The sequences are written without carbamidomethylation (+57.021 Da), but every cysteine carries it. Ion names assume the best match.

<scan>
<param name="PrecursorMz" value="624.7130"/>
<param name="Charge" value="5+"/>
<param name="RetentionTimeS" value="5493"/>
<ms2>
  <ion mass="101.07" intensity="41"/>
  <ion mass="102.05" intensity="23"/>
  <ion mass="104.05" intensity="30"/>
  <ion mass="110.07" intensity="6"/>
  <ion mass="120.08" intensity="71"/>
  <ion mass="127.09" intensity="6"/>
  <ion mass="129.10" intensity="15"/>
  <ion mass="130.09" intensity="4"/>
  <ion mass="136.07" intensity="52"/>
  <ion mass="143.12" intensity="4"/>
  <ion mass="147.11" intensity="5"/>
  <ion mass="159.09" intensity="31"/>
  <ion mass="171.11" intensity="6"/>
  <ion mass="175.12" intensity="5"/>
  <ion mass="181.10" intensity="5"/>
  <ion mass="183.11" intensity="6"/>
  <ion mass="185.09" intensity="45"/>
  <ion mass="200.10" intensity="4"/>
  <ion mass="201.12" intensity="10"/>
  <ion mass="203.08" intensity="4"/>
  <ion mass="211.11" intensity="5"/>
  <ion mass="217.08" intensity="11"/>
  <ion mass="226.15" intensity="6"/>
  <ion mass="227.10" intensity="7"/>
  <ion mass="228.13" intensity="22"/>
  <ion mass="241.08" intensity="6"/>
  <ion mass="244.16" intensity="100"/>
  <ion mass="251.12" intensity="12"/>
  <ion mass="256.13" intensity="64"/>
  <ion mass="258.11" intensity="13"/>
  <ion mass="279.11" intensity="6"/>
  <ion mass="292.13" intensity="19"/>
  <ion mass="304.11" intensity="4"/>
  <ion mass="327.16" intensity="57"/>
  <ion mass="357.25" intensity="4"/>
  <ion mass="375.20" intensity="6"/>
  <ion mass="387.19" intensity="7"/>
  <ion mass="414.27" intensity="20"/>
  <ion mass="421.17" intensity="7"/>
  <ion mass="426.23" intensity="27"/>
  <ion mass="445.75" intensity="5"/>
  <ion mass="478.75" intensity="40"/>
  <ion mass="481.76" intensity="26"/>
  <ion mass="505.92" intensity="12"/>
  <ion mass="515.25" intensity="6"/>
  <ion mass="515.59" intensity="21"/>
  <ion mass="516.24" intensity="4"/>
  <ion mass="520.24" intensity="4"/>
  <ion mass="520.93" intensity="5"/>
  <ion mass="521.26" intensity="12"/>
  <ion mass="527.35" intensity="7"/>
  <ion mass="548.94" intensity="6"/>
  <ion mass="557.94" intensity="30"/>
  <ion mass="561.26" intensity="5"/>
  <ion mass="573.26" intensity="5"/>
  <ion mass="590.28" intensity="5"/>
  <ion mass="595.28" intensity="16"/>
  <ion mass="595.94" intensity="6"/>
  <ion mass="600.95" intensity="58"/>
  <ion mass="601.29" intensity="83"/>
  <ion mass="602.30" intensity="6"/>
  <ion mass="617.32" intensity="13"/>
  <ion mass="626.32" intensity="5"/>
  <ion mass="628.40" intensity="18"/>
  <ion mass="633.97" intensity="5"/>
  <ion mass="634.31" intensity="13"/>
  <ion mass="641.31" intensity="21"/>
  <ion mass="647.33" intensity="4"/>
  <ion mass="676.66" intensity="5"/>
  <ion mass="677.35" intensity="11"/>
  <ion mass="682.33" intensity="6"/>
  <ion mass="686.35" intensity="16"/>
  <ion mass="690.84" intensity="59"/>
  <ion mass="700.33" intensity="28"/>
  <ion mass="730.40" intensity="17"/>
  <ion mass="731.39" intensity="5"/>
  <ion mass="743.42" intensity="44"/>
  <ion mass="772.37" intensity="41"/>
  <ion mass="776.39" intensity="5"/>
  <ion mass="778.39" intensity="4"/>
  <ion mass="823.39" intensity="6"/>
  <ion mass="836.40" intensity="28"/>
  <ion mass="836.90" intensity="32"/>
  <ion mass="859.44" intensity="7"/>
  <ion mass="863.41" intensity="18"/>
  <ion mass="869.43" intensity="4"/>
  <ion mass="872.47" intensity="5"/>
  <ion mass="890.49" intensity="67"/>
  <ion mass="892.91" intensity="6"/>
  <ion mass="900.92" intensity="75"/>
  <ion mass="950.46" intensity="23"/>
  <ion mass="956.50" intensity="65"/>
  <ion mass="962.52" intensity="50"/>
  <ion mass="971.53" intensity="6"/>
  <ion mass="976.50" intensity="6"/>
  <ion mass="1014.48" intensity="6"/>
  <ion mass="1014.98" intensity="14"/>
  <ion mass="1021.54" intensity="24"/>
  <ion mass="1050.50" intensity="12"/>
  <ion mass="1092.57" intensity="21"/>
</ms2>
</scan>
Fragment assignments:
147.11 y(1)
244.16 y(2)
357.25 y(3)
414.27 y(4)
527.35 y(5)
628.40 y(6)
743.42 y(7)
890.49 y(8)
445.75 y(8)^2+
1021.54 y(9)
1092.57 y(10)
595.28 b(5)
823.39 b(7)
641.31 b(11)^2+
690.84 b(12)^2+
772.37 b(13)^2+
515.25 b(13)^3+
836.40 b(14)^2+
557.94 b(14)^3+
900.92 b(15)^2+
600.95 b(15)^3+
950.46 b(16)^2+
633.97 b(16)^3+
1014.48 b(17)^2+
676.66 b(17)^3+
700.33 b(18)^3+
129.10 y(1)-18
130.09 y(1)-17
226.15 y(2)-18
872.47 y(8)-18
602.30 y(11)-17^2+
682.33 b(12)-17^2+
143.12 internal-LG-28
171.11 internal-LG
200.10 internal-QA
203.08 internal-AM
217.08 internal-SE
228.13 internal-VQ
251.12 internal-MF-28
258.11 internal-QE
279.11 internal-MF
292.13 internal-YQ
387.19 internal-DTLG
421.17 internal-YQE
101.07 immonium Q
102.05 immonium E
104.05 immonium M
110.07 immonium H
120.08 immonium F
136.07 immonium Y
601.29 b(15)^3+ iso1
836.90 b(14)^2+ iso1
Best candidate: HKNSQLDKNSEVYQEVQAMFDTLGIPK - 0.99
Monoisotopic mass: 3118.5393 Da; Precursor error: -3.4 ppm; Explained intensity: 63%; Backbone bonds with an ion: 18 of 26; Organism: Homo sapiens

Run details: This sample is of Homo sapiens origin. The sample: extract: whole proteome; method: triplex SILAC (light/medium/heavy), basic reversed-phase fractionation, Q Exactive; silac mix: light lenalidomide 1 uM, medium lenalidomide 10 uM, heavy DMSO; fraction: 23. The protease used was trypsin. MS2 fragmentation method: HCD.